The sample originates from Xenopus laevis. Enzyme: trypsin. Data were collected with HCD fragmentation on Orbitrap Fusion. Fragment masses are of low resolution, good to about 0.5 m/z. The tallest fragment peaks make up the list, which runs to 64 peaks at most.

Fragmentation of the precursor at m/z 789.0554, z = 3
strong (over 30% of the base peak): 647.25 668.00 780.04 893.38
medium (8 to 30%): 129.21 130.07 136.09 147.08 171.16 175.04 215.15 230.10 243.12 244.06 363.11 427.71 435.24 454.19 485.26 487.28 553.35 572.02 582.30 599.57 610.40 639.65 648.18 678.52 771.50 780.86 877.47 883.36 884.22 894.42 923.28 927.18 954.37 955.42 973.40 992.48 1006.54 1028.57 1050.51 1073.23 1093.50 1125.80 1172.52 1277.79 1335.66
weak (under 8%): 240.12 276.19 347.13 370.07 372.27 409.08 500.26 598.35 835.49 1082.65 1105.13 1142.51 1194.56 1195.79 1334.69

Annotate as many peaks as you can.
y1 (147.08), a2 (215.15), b2 (243.12), y2 (276.19), y3 (363.11), b3 (372.27), b4 (485.26), b9++ (487.28), b5-H2O (582.30), y6 (647.25), y17++ (883.36), y8 (893.38), y8 13C (894.42), b9-H2O (955.42), b9 (973.40), y9 (992.48), y10 (1093.50), y21++ (1125.80), y11 (1194.56)

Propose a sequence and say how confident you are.
1. NKEIDDNSGPTTTVFVGNISEK, 0.99

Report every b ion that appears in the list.
b2, b3, b4 and b9.

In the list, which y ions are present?
y1, y2, y3, y6, y8, y9, y10, y11, y17 and y21.

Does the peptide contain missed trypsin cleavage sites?
After K2; 1 in total.

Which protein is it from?
RNA-binding protein 25 (rbm25.L, A0A8J0TMN6), residues 74 to 95 (shared; other genes: 1).